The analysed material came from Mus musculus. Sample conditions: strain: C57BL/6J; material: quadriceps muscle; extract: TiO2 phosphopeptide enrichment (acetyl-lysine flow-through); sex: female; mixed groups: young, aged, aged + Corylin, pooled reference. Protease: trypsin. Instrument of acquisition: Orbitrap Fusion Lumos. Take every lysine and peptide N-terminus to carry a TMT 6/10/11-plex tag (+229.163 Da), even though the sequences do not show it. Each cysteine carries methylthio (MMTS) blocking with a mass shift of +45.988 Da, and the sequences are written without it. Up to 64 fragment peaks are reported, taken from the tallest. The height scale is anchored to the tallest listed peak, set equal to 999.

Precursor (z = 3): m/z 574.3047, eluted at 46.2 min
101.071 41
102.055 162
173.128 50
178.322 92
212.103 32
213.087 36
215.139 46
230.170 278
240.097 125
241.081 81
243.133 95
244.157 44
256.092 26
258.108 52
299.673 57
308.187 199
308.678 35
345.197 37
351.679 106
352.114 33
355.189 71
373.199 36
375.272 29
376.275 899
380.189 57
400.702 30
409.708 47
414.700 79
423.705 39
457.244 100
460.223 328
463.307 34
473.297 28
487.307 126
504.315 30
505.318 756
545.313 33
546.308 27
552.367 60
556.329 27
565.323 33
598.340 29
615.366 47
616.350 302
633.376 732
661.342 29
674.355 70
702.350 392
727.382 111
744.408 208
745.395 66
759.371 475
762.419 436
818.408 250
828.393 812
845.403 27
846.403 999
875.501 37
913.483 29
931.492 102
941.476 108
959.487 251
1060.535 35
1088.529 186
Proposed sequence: DDLEGSLEQEK (confidence 99%)
Elemental formula: C67[13C]8H123N15[15N]2O28 | Explained intensity: 86% | Cleavages seen: 9 of 10 | Specificity: one end was not made by the enzyme | Residues whose order the peaks leave open: L3-E4
Peak identities: b6 (846.403), y1 (376.275), b6-H2O (828.393), y2 (505.318), y3 (633.376), b5 (759.371), y4 (762.419), b4 (702.350), b2 (460.223), y3-NH3 (616.350), whole tag (230.170), b7 (959.487), a6 (818.408), y4-H2O (744.408), y3-H2O++ (308.187), b8 (1088.529), immonium E (102.055), y2-H2O (487.307), internal EQ-H2O (240.097), b7-H2O (941.476), a7 (931.492), internal LE (243.133), a4 (674.355), y4-NH3 (745.395), internal EQ (258.108), y3-H2O (615.366), internal LE-CO (215.139), y2-H2O++ (244.157), immonium Q (101.071), y5 (875.501), b1 (345.197), y4-NH3++ (373.199), a8 (1060.535), y3-NH3++ (308.678), a3 (545.313)